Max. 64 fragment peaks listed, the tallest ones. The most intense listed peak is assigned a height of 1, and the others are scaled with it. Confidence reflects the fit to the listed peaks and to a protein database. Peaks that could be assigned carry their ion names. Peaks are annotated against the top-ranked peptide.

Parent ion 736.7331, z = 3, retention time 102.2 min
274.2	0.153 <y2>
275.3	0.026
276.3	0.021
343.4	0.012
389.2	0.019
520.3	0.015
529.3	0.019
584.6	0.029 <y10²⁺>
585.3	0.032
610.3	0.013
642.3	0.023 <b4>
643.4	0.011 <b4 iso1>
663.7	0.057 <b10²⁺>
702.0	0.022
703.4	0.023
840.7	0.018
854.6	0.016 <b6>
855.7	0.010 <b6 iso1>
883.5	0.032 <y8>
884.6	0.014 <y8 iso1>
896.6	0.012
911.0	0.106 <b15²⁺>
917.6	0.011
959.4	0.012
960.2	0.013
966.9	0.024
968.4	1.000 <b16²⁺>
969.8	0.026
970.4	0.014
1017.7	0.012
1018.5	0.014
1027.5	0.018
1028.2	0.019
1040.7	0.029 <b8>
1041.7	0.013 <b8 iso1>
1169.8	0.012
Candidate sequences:
- (tmt)-LGELVLGEERPPGQDDVR - almost certain
Mods: a TMT 6/10/11-plex tag on the N-terminus
Calculated monoisotopic mass: 2207.1749 Da
Error: +1.2 ppm
Explained intensity: 79%
Bond coverage: 6 of 17
Protein match: Ribosome biogenesis protein BMS1 (PAPYR_7840, A0ABQ8UEF3)
Location: 730-747
Protein's organism: Paratrimastix pyriformis
Order not shown by the fragments: L1-L4, V5-L6, G7-E8, E9-R10, P11-D15, V17-R18

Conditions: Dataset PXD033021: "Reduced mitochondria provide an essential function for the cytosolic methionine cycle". Taxon: Paratrimastix pyriformis. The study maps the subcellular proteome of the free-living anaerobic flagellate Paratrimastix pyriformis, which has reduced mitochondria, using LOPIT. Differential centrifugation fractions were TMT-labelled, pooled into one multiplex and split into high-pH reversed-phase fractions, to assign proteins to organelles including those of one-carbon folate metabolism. Experimental condition: material: cells; tmt channels: differential centrifugation subcellular fractions (LOPIT). The digestion used trypsin. MS2 spectra: CID, acquired on Orbitrap Fusion. MS2 resolution: low (0.5 m/z tolerance).